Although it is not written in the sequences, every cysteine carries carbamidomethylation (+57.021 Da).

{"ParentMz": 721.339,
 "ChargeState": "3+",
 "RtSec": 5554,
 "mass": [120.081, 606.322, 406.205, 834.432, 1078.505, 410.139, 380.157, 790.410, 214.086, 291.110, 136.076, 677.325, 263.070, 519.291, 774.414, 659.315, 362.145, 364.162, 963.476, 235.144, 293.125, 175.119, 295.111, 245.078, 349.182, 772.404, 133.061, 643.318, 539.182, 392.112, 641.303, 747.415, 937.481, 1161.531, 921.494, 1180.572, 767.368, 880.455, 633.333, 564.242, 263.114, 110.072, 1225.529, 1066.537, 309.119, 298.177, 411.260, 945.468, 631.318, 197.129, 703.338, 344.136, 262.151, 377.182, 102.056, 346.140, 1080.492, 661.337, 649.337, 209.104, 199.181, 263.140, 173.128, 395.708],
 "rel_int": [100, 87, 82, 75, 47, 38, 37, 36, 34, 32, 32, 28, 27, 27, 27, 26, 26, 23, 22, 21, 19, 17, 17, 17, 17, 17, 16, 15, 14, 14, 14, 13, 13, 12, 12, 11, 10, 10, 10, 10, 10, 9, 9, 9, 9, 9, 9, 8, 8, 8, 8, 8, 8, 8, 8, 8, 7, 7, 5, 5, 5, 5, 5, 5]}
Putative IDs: {"[+42.0106]-EHAPSIIFM[+15.9949]DEIDSIGSSR": 0.85}
PTMs: acetylation on the N-terminus and oxidation on M9 | Formula: C92H144N24O34S | Bonds covered: 15 of 18 | Source protein: 26S proteasome regulatory subunit 8 (PSMC5, P62195) | Location: 240-258 | Species: Homo sapiens | Observed mass: 2160.995 Da | Residues whose order the peaks leave open: E1-H2, P4-S5, I12-D13
What each peak is:
175.119  y1
262.151  y2
349.182  y3
406.205  y4
519.291  y5
606.322  y6
834.432  y8
963.476  y9
1078.505  y10
1225.529  y11
309.119  b2
380.157  b3
564.242  b5
677.325  b6
790.410  b7
395.708  b7++
937.481  b8
703.338  y7-H2O
945.468  y9-H2O
291.110  b2-H2O
362.145  b3-H2O
659.315  b6-H2O
772.404  b7-H2O
209.104  internal-HA
245.078  internal-DE
263.070  internal-M[+15.9949]D
295.111  internal-FM[+15.9949]
298.177  internal-PSI
392.112  internal-M[+15.9949]DE
410.139  internal-FM[+15.9949]D
411.260  internal-PSII
539.182  internal-FM[+15.9949]DE
102.056  immonium E
110.072  immonium H
120.081  immonium F

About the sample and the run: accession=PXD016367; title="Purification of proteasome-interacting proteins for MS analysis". The sample was prepared from Homo sapiens. Formaldehyde cross-linking, lysis with bortezomib, anti-FLAG agarose pull-down, 3xFLAG peptide elution, decrosslinking in LDS buffer, short SDS-PAGE, in-gel trypsin digestion, LC-MS/MS on Q Exactive. Peptides were generated by digestion with trypsin. MS instrument: Q Exactive | fragmentation: HCD.